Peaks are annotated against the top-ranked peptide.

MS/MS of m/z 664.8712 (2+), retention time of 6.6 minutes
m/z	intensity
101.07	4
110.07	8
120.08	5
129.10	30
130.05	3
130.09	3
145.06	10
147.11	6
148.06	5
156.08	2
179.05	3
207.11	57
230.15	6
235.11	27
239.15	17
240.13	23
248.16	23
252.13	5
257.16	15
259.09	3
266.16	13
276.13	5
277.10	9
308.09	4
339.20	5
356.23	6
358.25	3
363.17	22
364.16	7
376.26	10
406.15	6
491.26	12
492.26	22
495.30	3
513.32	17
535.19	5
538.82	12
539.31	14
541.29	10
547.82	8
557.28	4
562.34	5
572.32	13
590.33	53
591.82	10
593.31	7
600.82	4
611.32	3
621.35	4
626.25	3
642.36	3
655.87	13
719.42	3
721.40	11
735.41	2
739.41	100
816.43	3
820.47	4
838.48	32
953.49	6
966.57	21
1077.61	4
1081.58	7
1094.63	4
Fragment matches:
147.11 y1
248.16 y2
376.26 y3
513.32 y4
642.36 y5
739.41 y6
838.48 y7
966.57 y8
1094.63 y9
547.82 y9²⁺
621.35 y10²⁺
235.11 b2
363.17 b3
491.26 b4
590.33 b5
816.43 b7
953.49 b8
1081.58 b9
541.29 b9²⁺
591.82 b10²⁺
129.10 y1-H2O
130.09 y1-NH3
230.15 y2-H2O
358.25 y3-H2O
495.30 y4-H2O
721.40 y6-H2O
820.47 y7-H2O
1077.61 y9-NH3
538.82 y9-H2O²⁺
539.31 y9-NH3²⁺
572.32 b5-H2O
207.11 a2
562.34 a5
655.87 prec-H2O²⁺
257.16 internal-QK
266.16 internal-HK
276.13 internal-FQ
356.23 internal-QKV
364.16 internal-PEH
492.26 internal-PEHK
593.31 internal-PEHKT
101.07 Imm-Q
110.07 Imm-H
120.08 Imm-F
Possible sequences:
* SFQKVPEHKTK (99%)
Calculated monoisotopic mass: 1327.7248 Da; Bonds covered: 10 of 10; Precursor neutral mass: 1327.728 Da

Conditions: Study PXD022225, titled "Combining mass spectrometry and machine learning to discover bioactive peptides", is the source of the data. Sample: Mus musculus. Recorded for this sample: material: liver; strain: C57BL/KS; genotype: Lepr db/+; health: lean control; time: age 15 weeks. Sample preparation did not include digestion with a protease. Fragmentation method: HCD.